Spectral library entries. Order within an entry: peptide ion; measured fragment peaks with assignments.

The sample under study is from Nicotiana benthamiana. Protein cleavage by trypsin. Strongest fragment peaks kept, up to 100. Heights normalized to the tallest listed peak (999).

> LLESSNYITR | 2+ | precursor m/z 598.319
276.1650  42 (y2);
357.2230  28;
400.1390  83;
416.2570  40;
424.1840  59;
513.2300  38;
518.1910  28;
524.2600  63;
525.2690  74;
538.2480  36;
541.7770  53 (y9²⁺);
542.2640  79;
543.1000  27;
552.3080  63 (y4);
562.2960  42;
563.2070  30;
587.2850  42;
616.3250  50;
631.2820  30;
632.2550  48;
641.3020  62;
666.3530  142 (y5);
678.3470  42;
735.3640  55 (y6-H2O);
753.3850  168 (y6);
755.0410  20;
812.3720  39;
819.5020  43;
836.0110  16;
840.3760  46;
840.4180  516 (y7);
840.6680  31;
840.9700  26;
969.4660  999 (y8);
972.4760  40;
1016.5480  24;
1082.5490  56 (y9)
Conf.: 99%

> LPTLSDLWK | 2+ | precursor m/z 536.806
208.0660  114;
312.1890  108 (b3);
446.2700  106 (y3);
452.8230  89;
482.2780  15;
496.2410  94;
514.2470  124 (int PTLSD);
546.1890  92;
561.3000  126 (y4);
627.3320  494 (b6);
631.3210  100;
648.3310  142 (y5);
653.3470  84;
731.3450  61;
761.4210  47 (y6);
762.3980  145;
762.4230  308;
764.3990  130;
802.4170  125;
810.5470  80;
862.3680  13;
862.4630  669 (y7);
862.4830  181;
959.5190  999 (y8);
960.4550  91;
985.5360  145
Conf.: 99%

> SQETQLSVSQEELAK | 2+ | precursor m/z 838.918
341.1400  134;
343.1920  74;
410.1590  77;
411.1410  105;
428.1800  119 (b4-H2O);
429.1610  65 (b4-NH3);
429.1770  124;
430.1720  115;
441.2200  123;
444.2670  67;
446.1910  175 (b4);
448.2630  88;
454.2280  141;
457.1570  73;
463.2080  80;
465.1170  85;
466.2100  152;
476.2580  70;
485.2060  75;
498.1780  99;
507.2430  128;
530.2340  67;
531.2380  113;
539.2080  112;
541.2570  98;
552.3050  191 (y10²⁺);
556.2360  212 (b5-H2O);
558.2910  98;
568.2980  70;
574.2420  194 (b5);
584.2600  78;
609.3120  119;
609.3350  91;
610.7890  95;
611.2870  158;
614.2640  83;
627.3100  81;
627.7550  109;
632.2830  85;
635.2700  93;
653.2670  80;
653.2840  146;
653.7410  184;
658.2960  128;
659.3140  77;
661.3410  69;
676.2950  92;
687.3290  506 (b6);
689.3270  172;
700.2840  91;
713.3340  172;
722.2230  90;
724.3050  101;
724.4280  69;
729.3590  157;
737.8120  69;
742.3500  66;
745.3640  109;
746.3720  164 (a7);
751.3140  88;
757.3600  120;
757.4610  118;
774.3560  80 (b7);
775.3990  74;
776.4290  84;
804.4060  961 (y7);
822.3920  168;
825.3470  70;
827.4010  71;
828.8860  156;
829.3620  105;
830.4190  127 (precursor-NH3²⁺);
855.4310  68 (b8-H2O);
903.4610  340;
903.4880  256 (y8);
905.4160  147;
958.5050  69;
961.3170  197;
971.4410  66;
977.4890  124;
990.5090  999 (y9);
1010.4500  101;
1103.5740  188;
1103.6071  71 (y10);
1105.5980  187;
1144.6219  91;
1182.6100  76;
1217.5730  86 (b11);
1231.6090  174;
1231.6750  113 (y11);
1232.6479  70;
1272.1400  67;
1279.4430  71;
1279.6240  154;
1310.5699  98;
1332.7050  134 (y12);
1443.7080  70 (y13-H2O);
1461.7510  127 (y13);
1673.7970  283;
1677.7880  366
Conf.: 99%

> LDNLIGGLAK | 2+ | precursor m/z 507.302
230.0750  72 (int DN);
235.1470  42;
284.1630  50;
343.1570  56 (b3);
399.1640  53;
410.2390  82;
411.2110  51;
428.2470  186 (y5-NH3);
434.7410  46;
435.8050  17;
445.0470  40;
445.2760  455 (y5);
446.8220  18;
455.2650  46;
456.2430  36 (b4);
457.2520  53;
478.2320  16;
490.2880  27;
525.3030  80;
525.3410  46;
540.3530  45;
541.3310  68 (y6-NH3);
543.2910  40;
558.3580  999 (y6);
567.3420  99;
569.3340  36 (b5);
570.2880  129;
641.3300  45;
671.4410  263 (y7);
681.4210  72;
684.3730  29;
685.3040  46;
688.4140  57;
694.3530  41;
721.3690  32;
751.4430  41;
768.4570  130 (y8-NH3);
772.0500  12;
785.4820  779 (y8);
785.7010  16;
786.3680  42;
786.5090  22;
817.3540  13;
868.5030  20;
882.5110  41 (y9-H2O);
884.3770  29;
884.4900  34;
889.2940  14;
900.4930  86;
900.5230  331 (y9);
903.1840  13;
910.5020  24;
911.4910  41;
912.4810  187
Conf.: 99%

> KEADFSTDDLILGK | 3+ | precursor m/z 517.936
304.1160  78 (int STD);
305.0800  99;
318.2130  75;
325.6510  49;
331.1620  81;
340.2570  51 (int LIL);
367.1730  119;
372.1720  125;
381.6780  109;
393.6950  85;
400.2300  98;
403.6920  90;
405.2080  39;
419.1390  51 (int STDD);
426.1890  80;
430.2960  84 (y4);
432.3100  78;
437.7470  228 (y8²⁺);
444.2080  168 (b4);
445.1960  85 (int TDDL);
457.2280  52 (int DDLI);
466.1760  22;
472.7580  45 (y9-NH3²⁺);
474.1890  72;
504.2100  42;
504.9170  16;
505.9290  79;
506.2630  999;
512.2680  102;
543.2760  10;
543.3870  129 (y5);
566.2060  39;
591.2770  243 (b5);
615.2160  22;
620.6580  17;
641.3740  92;
658.4160  324 (y6);
658.5270  61;
660.2930  48 (b6-H2O);
678.2930  59;
678.3150  224 (b6);
730.3880  78;
763.3290  42;
773.4150  38;
773.4390  682 (y7);
776.2760  29;
779.3540  78 (b7);
786.4070  29;
831.4760  28;
855.9100  80;
858.3660  55;
874.4960  427 (y8);
875.4840  23;
903.4210  39;
908.5080  27;
925.5090  39;
962.5430  44;
991.3950  51 (b9-H2O);
992.4060  89;
1105.5060  75;
1122.4680  38;
1124.5200  17;
1183.5360  59
Conf.: 99%